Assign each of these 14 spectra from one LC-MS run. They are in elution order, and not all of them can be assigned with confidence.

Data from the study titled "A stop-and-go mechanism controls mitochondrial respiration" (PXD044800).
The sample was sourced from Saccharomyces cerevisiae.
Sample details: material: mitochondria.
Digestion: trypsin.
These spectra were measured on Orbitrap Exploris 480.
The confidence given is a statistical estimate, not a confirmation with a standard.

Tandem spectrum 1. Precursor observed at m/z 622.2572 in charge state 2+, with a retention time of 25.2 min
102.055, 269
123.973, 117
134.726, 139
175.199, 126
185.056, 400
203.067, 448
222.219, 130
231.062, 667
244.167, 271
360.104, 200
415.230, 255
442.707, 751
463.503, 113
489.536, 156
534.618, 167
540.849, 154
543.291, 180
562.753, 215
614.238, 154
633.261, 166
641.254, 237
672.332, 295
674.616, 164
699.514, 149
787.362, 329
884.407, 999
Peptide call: DDEPDEQGNPK
How sure: very high
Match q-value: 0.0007; Source protein: Cytochrome c1, heme protein, mitochondrial (CYT1, P07143); Taxon: Saccharomyces cerevisiae; Termini: one end was not made by the enzyme
Fragment annotation:
y2 244.167
y4 415.230
y5 543.291
y6 672.332
y7 787.362
y8 884.407
y8(2+) 442.707
b2 231.062
b3 360.104
a2 203.067
internal-PDEQGN 641.254
immonium E 102.055

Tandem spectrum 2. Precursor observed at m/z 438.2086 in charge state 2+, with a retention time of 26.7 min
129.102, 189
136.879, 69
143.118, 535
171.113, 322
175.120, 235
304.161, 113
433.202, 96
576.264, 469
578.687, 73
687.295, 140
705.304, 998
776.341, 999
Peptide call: VAEE[Methyl]EER
How sure: high
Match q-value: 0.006; Source protein: Respiratory supercomplex factor 2, mitochondrial (RCF2, P53721); Taxon: Saccharomyces cerevisiae
Fragment annotation:
y1 175.120
y2 304.161
y3 433.202
y4 576.264
y5 705.304
y6 776.341
b2 171.113
y5-H2O 687.295
a2 143.118

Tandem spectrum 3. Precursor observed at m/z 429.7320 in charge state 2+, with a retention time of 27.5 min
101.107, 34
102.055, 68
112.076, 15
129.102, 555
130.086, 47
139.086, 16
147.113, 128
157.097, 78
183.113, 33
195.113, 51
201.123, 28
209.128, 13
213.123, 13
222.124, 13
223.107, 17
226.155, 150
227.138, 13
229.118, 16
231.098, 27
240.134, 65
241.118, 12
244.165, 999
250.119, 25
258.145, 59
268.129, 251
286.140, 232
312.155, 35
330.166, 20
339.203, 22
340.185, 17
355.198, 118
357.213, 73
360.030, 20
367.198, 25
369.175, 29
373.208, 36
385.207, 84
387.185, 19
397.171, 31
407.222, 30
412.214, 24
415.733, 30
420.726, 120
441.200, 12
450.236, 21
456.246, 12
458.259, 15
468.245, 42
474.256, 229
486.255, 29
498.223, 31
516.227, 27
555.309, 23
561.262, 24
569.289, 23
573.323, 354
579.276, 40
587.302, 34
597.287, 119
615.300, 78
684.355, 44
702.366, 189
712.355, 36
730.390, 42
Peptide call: [Formyl]-KEVTEPK
How sure: high
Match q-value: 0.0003; Source protein: Dihydrolipoyllysine-residue succinyltransferase component of 2-oxoglutarate dehydrogenase complex, mitochondrial (KGD2, P19262); Taxon: Saccharomyces cerevisiae
Fragment annotation:
y1 147.113
y2 244.165
y3 373.208
y4 474.256
y5 573.323
y6 702.366
b1 157.097
b2 286.140
b3 385.207
b4 486.255
b5 615.300
b6 712.355
y1-NH3 130.086
y2-H2O 226.155
y2-NH3 227.138
y3-H2O 355.198
y4-H2O 456.246
y4-NH3(2+) 229.118
y5-H2O 555.309
y6-H2O 684.355
b2-H2O 268.129
b3-H2O 367.198
b4-H2O 468.245
b5-H2O 597.287
a1 129.102
a2 258.145
a3 357.213
a4 458.259
a5 587.302
prec-H2O(2+) 420.726
internal-VT-H2O 183.113
internal-VT 201.123
internal-TE 231.098
internal-EVT-H2O 312.155
internal-EVT 330.166
immonium K 101.107
immonium E 102.055

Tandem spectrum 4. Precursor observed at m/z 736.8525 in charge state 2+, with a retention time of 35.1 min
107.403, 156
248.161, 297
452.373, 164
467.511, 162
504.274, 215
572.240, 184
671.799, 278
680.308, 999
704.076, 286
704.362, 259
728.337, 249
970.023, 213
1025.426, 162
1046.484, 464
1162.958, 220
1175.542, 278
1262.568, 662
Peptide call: LPSQ[Deamidated]NNNEAQQTK
How sure: high
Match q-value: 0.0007; Source protein: Small ribosomal subunit protein uS9m (MRPS9, P38120); Taxon: Saccharomyces cerevisiae
Fragment annotation:
y2 248.161
y4 504.274
y6 704.362
y9 1046.484
y10 1175.542
y11 1262.568
y12(2+) 680.308
y12-NH3(2+) 671.799
prec-NH3(2+) 728.337

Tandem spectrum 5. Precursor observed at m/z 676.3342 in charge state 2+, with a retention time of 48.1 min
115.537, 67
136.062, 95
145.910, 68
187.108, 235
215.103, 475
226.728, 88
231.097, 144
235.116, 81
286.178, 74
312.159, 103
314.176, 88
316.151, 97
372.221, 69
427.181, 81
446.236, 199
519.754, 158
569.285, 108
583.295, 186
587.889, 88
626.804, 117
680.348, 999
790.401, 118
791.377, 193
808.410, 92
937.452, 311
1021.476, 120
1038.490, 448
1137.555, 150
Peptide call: VDVTEQPHANNK
How sure: very high
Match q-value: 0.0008; Source protein: Small ribosomal subunit protein mS23 (RSM25, P40496); Taxon: Saccharomyces cerevisiae; Termini: one end was not made by the enzyme
Fragment annotation:
y4 446.236
y5 583.295
y6 680.348
y7 808.410
y8 937.452
y9 1038.490
y9(2+) 519.754
y10 1137.555
y10(2+) 569.285
y11(2+) 626.804
b2 215.103
b3 314.176
y7-NH3 791.377
y9-NH3 1021.476
a2 187.108
a3 286.178
internal-TE 231.097
internal-DVT 316.151

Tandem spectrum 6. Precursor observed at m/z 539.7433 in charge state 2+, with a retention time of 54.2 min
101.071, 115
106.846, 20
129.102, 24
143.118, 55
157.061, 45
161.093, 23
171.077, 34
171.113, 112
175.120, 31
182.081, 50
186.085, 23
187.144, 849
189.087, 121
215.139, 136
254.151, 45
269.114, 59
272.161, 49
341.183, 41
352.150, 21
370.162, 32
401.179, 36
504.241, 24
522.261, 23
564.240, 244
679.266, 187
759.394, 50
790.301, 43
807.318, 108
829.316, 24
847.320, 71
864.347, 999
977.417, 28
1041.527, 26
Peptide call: TLGQDYD[Dehydrated]ER
How sure: low
Close rivals: TLGQDYDE[Dehydrated]R (very low)
Source protein: Prohibitin-2 (PHB2, P50085); Taxon: Saccharomyces cerevisiae
Fragment annotation, assuming the first:
y1 175.120
y3 401.179
y4 564.240
y5 679.266
y6 807.318
y7 864.347
b2 215.139
b3 272.161
y6-NH3 790.301
y7-NH3 847.320
b3-H2O 254.151
a2 187.144
internal-LG-CO 143.118
internal-LG 171.113
internal-GQ 186.085
immonium Q 101.071

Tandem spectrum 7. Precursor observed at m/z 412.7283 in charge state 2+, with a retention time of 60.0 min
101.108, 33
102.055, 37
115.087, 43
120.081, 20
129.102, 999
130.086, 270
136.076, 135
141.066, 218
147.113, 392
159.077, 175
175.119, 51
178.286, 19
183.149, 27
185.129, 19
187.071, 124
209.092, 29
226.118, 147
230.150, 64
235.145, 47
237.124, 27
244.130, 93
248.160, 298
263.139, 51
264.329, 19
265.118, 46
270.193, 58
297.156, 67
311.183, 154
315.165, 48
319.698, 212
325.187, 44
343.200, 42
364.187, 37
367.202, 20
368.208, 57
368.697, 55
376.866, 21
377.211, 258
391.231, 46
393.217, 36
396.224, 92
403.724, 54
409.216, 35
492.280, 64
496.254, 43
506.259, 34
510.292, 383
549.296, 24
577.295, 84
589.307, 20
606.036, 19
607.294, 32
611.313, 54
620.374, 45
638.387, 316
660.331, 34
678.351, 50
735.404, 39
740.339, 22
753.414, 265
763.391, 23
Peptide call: ADKVYTK
How sure: very high
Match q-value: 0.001; Source protein: Cytochrome b-c1 complex subunit 2, mitochondrial (QCR2, P07257); Taxon: Saccharomyces cerevisiae; Termini: one end was not made by the enzyme
Fragment annotation:
y1 147.113
y2 248.160
y4 510.292
y5 638.387
y5(2+) 319.698
y6 753.414
y6(2+) 377.211
b2 187.071
b3 315.165
b5 577.295
b6 678.351
y1-H2O 129.102
y1-NH3 130.086
y2-H2O 230.150
y3-H2O 393.217
y4-H2O 492.280
y5-H2O 620.374
y5-NH3(2+) 311.183
y6-H2O 735.404
y6-H2O(2+) 368.208
y6-NH3(2+) 368.697
b3-H2O 297.156
b4-H2O 396.224
b6-H2O 660.331
a2 159.077
prec-H2O(2+) 403.724
internal-VY-CO 235.145
internal-YT-CO 237.124
internal-DK 244.130
internal-VY 263.139
internal-YT 265.118
internal-DKV 343.200
internal-VYT 364.187
internal-KVY 391.231
internal-DKVY 506.259
immonium K 101.108
immonium Y 136.076

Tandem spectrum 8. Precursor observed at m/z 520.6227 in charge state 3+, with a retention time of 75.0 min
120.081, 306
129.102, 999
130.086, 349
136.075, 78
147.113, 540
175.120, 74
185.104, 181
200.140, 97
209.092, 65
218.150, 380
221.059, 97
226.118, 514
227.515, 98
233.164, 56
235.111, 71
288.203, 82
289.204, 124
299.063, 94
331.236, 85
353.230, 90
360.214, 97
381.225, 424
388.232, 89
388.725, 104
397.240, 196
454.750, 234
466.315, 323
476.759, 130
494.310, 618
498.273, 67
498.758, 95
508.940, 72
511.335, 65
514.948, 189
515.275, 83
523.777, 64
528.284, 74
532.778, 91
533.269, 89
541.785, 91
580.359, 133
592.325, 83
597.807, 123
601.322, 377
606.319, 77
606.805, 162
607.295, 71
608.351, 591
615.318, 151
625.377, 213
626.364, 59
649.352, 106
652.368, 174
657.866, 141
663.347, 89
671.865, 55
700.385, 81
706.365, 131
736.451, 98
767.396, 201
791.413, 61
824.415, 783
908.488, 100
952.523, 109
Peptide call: [Formyl]-RPVLNKGDSSFIAK
How sure: high
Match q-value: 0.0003; Source protein: Cytochrome c oxidase subunit 5A, mitochondrial (COX5A, P00424); Taxon: Saccharomyces cerevisiae
Fragment annotation:
y1 147.113
y2 218.150
y3 331.236
y6 652.368
y7 767.396
y8 824.415
y9 952.523
y9(2+) 476.759
b1 185.104
b3 381.225
b4 494.310
b5 608.351
b6 736.451
b7(2+) 397.240
b8 908.488
b8(2+) 454.750
b9(2+) 498.273
b10(2+) 541.785
b11(2+) 615.318
b12(2+) 671.865
y1-H2O 129.102
y1-NH3 130.086
y2-H2O 200.140
b6-NH3(2+) 360.214
b7-H2O(2+) 388.232
b7-NH3(2+) 388.725
b10-H2O(2+) 532.778
b10-NH3(2+) 533.269
b11-H2O(2+) 606.319
b11-NH3(2+) 606.805
b12-NH3(2+) 663.347
a3 353.230
a4 466.315
a5 580.359
prec-NH3(3+) 514.948
immonium F 120.081

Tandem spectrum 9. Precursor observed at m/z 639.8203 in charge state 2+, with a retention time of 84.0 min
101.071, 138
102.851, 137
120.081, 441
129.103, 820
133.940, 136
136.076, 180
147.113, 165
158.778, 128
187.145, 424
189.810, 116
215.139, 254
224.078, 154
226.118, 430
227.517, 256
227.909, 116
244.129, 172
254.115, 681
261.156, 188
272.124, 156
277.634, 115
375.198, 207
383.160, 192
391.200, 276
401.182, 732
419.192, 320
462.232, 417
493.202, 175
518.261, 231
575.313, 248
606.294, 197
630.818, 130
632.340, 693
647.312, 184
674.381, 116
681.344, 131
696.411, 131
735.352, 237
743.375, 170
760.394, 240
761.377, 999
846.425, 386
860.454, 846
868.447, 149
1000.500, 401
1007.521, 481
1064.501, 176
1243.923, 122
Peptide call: [Formyl]-DKFVEGLSNNK
How sure: high
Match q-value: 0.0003; Source protein: Respiratory supercomplex factor 2, mitochondrial (RCF2, P53721); Taxon: Saccharomyces cerevisiae
Fragment annotation:
y1 147.113
y2 261.156
y3 375.198
y4 462.232
y5 575.313
y6 632.340
y7 761.377
y8 860.454
y9 1007.521
b2 272.124
b3 419.192
b4 518.261
b5 647.312
y1-H2O 129.103
y7-H2O 743.375
b2-H2O 254.115
b3-H2O 401.182
a2 244.129
a3 391.200
prec-H2O(2+) 630.818
immonium F 120.081

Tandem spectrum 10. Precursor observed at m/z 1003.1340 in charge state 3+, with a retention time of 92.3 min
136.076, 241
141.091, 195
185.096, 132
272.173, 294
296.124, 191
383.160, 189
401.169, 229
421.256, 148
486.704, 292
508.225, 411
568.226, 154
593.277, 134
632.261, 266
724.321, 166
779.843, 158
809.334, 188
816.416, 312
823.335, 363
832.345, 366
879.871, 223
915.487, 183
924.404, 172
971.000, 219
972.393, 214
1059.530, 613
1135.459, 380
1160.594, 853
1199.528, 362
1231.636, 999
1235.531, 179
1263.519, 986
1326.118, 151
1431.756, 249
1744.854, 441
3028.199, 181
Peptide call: [Formyl]-HRDAPGM[Oxidation]YYQPSESIATGSVNSETIPR
How sure: low
Close rivals: [Formyl]-HRDAP[Oxidation]GMYYQPSESIATGSVNSETIPR (very low)
Source protein: Large ribosomal subunit protein mL58 (MRPL20, P22354); Taxon: Saccharomyces cerevisiae
Fragment annotation, assuming the first:
y2 272.173
y7 816.416
y8 915.487
y10 1059.530
y11 1160.594
y12 1231.636
y14 1431.756
y17 1744.854
b4 508.225
b7 809.334
b8 972.393
b8(2+) 486.704
b9 1135.459
b9(2+) 568.226
b10 1263.519
b10(2+) 632.261
b12(2+) 724.321
b14(2+) 832.345
b16(2+) 924.404
b14-H2O(2+) 823.335
b15-H2O(2+) 879.871
a10 1235.531
internal-PSES 401.169
immonium Y 136.076

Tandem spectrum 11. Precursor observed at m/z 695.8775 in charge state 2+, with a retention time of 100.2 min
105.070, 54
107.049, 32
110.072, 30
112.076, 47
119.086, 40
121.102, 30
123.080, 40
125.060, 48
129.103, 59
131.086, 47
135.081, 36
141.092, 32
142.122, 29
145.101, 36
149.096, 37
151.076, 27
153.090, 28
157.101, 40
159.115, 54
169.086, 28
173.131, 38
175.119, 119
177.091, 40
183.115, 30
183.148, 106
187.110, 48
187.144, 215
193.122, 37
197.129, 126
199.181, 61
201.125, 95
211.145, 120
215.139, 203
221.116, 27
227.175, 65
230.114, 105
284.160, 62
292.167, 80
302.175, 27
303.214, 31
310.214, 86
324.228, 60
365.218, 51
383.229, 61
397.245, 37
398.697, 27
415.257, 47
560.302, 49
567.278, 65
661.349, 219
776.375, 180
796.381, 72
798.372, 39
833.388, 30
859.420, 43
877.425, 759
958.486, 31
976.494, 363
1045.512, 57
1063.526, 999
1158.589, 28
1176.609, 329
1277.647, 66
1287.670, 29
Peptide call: LTISVTDTE[Methyl]VE[Methyl]R
How sure: high
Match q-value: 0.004; Source protein: Cytochrome b-c1 complex subunit 1, mitochondrial (COR1, P07256); Taxon: Saccharomyces cerevisiae
Fragment annotation:
y1 175.119
y4 560.302
y5 661.349
y6 776.375
y7 877.425
y8 976.494
y9 1063.526
y10 1176.609
y11 1277.647
b2 215.139
b4 415.257
y7-H2O 859.420
y8-H2O 958.486
y9-H2O 1045.512
y10-H2O 1158.589
b2-H2O 197.129
b3-H2O 310.214
b4-H2O 397.245
a2 187.144
internal-IS 201.125

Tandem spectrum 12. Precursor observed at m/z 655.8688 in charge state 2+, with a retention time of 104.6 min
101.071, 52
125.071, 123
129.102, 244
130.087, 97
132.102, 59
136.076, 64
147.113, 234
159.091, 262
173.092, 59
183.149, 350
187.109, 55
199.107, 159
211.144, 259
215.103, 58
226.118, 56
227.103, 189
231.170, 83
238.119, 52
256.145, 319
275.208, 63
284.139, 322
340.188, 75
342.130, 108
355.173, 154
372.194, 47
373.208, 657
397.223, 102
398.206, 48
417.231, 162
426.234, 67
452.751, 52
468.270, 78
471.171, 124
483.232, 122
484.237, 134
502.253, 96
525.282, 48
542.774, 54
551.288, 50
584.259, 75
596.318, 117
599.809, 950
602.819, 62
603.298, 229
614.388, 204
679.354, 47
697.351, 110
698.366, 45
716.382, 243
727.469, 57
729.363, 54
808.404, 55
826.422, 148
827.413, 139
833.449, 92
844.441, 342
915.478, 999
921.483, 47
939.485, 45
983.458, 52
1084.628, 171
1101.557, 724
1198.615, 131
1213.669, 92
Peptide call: PEDEILPELKK
How sure: high
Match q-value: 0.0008; Source protein: Small ribosomal subunit protein uS2m (MRP4, P32902); Taxon: Saccharomyces cerevisiae; Termini: one end was not made by the enzyme
Fragment annotation:
y1 147.113
y2 275.208
y5 614.388
y6 727.469
y9 1084.628
y10 1213.669
b2 227.103
b3 342.130
b4 471.171
b5 584.259
y1-H2O 129.102
y1-NH3 130.087
a2 199.107

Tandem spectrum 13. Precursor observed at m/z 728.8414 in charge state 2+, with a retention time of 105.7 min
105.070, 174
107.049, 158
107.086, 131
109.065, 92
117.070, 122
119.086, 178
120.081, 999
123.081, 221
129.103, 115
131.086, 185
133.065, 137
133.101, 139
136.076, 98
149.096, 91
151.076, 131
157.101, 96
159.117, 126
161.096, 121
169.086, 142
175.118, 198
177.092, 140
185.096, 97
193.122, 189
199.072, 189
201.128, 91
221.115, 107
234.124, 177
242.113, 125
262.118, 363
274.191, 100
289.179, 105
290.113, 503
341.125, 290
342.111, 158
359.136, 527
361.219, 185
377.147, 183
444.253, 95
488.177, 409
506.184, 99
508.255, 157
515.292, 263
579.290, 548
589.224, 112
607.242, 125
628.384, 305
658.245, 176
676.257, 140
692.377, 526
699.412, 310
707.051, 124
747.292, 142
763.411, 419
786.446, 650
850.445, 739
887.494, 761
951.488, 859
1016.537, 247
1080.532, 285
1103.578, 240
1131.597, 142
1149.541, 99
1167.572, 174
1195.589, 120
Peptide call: [Formyl]-NFSETSALAM[Oxidation]SVR
How sure: high
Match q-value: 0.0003; Source protein: Large ribosomal subunit protein mL44 (MRPL3, P36516); Taxon: Saccharomyces cerevisiae
Fragment annotation:
y1 175.118
y2 274.191
y3 361.219
y4 508.255
y5 579.290
y6 692.377
y7 763.411
y8 850.445
y9 951.488
y10 1080.532
y11 1167.572
b2 290.113
b3 377.147
b4 506.184
b5 607.242
y4-CH4SO 444.253
y5-CH4SO 515.292
y7-CH4SO 699.412
y8-CH4SO 786.446
y9-CH4SO 887.494
y10-CH4SO 1016.537
y11-H2O 1149.541
b3-H2O 359.136
b4-H2O 488.177
b5-H2O 589.224
b6-H2O 676.257
b7-H2O 747.292
a2 262.118
immonium F 120.081

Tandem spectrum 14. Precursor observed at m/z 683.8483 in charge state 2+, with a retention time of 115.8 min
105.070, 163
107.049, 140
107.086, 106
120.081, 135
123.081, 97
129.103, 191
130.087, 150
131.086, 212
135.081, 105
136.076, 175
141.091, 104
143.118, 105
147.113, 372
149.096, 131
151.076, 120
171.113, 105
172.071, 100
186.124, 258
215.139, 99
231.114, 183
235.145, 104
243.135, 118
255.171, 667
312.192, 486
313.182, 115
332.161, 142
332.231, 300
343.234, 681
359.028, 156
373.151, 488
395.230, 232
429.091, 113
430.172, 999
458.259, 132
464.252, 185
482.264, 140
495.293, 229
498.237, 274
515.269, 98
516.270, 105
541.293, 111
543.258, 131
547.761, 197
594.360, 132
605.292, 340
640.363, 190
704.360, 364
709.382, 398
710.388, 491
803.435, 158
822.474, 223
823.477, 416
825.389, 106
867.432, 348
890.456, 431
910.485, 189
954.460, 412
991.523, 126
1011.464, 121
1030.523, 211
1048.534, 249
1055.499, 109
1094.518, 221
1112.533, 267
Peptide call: [Formyl]-ILGTSYVM[Oxidation]DPVK
How sure: high
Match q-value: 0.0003; Source protein: Probable 2-methylcitrate dehydratase (PDH1, Q12428); Taxon: Saccharomyces cerevisiae
Fragment annotation:
y1 147.113
y3 343.234
y4 458.259
y5 605.292
y6 704.360
y7 867.432
y8 954.460
y9 1055.499
y10 1112.533
b2 255.171
b3 312.192
y1-H2O 129.103
y1-NH3 130.087
y6-CH4SO 640.363
y7-CH4SO 803.435
y8-CH4SO 890.456
y10-CH4SO 1048.534
y10-H2O 1094.518
y10-H2O(2+) 547.761
b4-H2O 395.230
b5-H2O 482.264
immonium Y 136.076